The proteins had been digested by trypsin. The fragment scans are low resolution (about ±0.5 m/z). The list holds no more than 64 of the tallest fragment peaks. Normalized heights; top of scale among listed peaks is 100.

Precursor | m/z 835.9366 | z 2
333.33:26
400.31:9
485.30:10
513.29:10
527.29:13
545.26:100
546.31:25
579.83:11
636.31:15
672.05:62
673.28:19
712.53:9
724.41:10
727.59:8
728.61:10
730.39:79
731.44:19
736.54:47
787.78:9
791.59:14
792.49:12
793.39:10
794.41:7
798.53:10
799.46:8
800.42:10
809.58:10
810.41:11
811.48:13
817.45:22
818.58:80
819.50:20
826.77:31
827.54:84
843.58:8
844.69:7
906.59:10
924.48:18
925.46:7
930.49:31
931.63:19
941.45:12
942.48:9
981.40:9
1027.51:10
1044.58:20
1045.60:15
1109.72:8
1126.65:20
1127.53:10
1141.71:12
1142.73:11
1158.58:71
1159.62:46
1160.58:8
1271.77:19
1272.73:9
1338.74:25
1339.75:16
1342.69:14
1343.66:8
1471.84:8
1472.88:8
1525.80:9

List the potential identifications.
- AQEAINNSIGKPDSVK (almost certain, 99%)

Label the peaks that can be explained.
y3 at 333.33, b4 at 400.31, a5 at 485.30, b5 at 513.29, y5-H2O at 527.29, y5 at 545.26, y5 iso1 at 546.31, y11 2+ at 579.83, y12 2+ at 636.31, y13 2+ at 672.05, b7-NH3 at 724.41, y7 at 730.39, y7 iso1 at 731.44, y14 2+ at 736.54, y15-H2O 2+ at 791.59, y15 2+ or a8 at 800.42, b8-H2O at 810.41, precursor-H2O 2+ at 826.77, y8 at 843.58, b9-NH3 at 924.48, b9-NH3 iso1 at 925.46, y9 at 930.49, y9 iso1 at 931.63, b9 at 941.45, b9 iso1 at 942.48, b10-NH3 at 981.40, y10-NH3 at 1027.51, y10 at 1044.58, y10 iso1 at 1045.60, b11-NH3 at 1109.72, b11 at 1126.65, b11 iso1 at 1127.53, y11 at 1158.58, y11 iso1 at 1159.62, y12 at 1271.77, y12 iso1 at 1272.73, b13 at 1338.74, b13 iso1 at 1339.75, y13 at 1342.69, y13 iso1 at 1343.66, y14 at 1471.84, y14 iso1 at 1472.88

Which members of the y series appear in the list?
y3, y5, y7, y8, y9, y10, y11, y12, y13 and y14.

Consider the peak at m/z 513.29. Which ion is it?
m/z 513.29 is due to b5, that is, the first 5 residues (AQEAI), charge 1+.